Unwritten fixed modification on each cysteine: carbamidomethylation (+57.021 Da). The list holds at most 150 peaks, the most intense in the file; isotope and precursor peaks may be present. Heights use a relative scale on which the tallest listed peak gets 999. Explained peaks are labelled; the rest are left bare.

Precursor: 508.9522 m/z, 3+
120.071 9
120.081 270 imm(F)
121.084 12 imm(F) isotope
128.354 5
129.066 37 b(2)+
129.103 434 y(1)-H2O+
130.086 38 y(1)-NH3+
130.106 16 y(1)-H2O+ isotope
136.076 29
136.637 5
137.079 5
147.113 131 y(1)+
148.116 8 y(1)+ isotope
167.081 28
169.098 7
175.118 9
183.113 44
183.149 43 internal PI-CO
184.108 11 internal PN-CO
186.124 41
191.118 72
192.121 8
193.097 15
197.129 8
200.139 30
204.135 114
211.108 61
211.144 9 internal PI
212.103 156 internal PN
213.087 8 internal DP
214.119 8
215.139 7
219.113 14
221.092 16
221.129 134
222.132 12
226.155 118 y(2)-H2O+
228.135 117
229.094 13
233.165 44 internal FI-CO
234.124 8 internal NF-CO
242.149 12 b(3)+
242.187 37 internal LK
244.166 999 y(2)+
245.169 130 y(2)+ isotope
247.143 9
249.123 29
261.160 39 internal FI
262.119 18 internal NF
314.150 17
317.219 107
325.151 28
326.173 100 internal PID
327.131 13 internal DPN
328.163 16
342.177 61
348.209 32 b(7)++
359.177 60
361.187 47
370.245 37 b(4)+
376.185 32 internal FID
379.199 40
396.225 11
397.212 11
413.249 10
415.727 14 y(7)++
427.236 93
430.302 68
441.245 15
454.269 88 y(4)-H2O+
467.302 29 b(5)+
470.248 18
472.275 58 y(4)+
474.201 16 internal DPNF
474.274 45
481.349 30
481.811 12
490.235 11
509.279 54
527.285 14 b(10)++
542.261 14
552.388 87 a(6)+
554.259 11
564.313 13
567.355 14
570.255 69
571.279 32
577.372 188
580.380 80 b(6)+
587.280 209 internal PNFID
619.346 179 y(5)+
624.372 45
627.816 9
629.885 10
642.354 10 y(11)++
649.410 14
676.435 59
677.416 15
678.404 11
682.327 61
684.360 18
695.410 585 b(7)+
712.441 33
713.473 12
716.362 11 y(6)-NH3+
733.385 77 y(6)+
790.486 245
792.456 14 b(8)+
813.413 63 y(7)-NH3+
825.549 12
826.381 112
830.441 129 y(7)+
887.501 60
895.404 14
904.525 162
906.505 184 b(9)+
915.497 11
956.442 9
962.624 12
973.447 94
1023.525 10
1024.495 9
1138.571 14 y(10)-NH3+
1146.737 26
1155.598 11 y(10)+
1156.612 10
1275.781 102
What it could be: {"AGLKPIDPNFIDPK": "very high"}
Mods: none | Molecular formula: C71H113N17O20 | Calculated mass: 1523.8348 Da | Mass error: -0.0 ppm | Intensity explained: 60% | Bonds covered: 11 of 13 | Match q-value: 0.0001 | Organism: Trichoplusia ni | Precursor neutral mass: 1523.835 Da | Order not shown by the fragments: A1-G2, I11-D12

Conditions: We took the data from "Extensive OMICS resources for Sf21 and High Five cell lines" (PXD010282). Species in the dataset: Spodoptera frugiperda and Trichoplusia ni. Sample conditions: strain: High Five; material: cells; extract: tryptic peptides, high pH reversed-phase prefractionated; method: MaxQuant Andromeda peak list, HCD FTMS. Proteolysis: trypsin. Note that fragments of known charge are reported as if singly charged.